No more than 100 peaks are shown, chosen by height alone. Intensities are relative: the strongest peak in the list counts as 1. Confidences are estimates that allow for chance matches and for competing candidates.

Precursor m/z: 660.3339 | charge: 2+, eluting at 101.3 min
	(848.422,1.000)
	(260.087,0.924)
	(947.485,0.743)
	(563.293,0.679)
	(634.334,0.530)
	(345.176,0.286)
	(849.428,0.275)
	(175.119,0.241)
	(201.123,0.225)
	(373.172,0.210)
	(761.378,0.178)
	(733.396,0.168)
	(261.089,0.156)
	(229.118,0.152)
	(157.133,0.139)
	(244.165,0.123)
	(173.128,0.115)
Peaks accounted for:
  848.422 y8
  260.087 b3
  947.485 y9
  563.293 y5
  634.334 y6
  345.176 a4
  849.428 y8 iso1
  175.119 y1
  201.123 int. DL-CO
  373.172 b4
  733.396 y7
  261.089 b3 iso1
  229.118 int. DL
Match: SGDLVDVAPGYAR (99%)
Modified residues: none
Formula: C57H90N16O20
Theoretical neutral mass: 1318.6517 Da
Mass error: +1.1 ppm
Share of listed intensity explained: 91%
Cleavages seen: 7 of 12
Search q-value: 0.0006

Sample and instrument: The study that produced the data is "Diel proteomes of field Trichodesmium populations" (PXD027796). Conditions of this sample: organism: Trichodesmium; material: colonies of mixed morphology; setting: open ocean surface, subtropical Atlantic; extract: SDS protein extract, tryptic digest. The digestion used trypsin. Recorded on Q Exactive HF.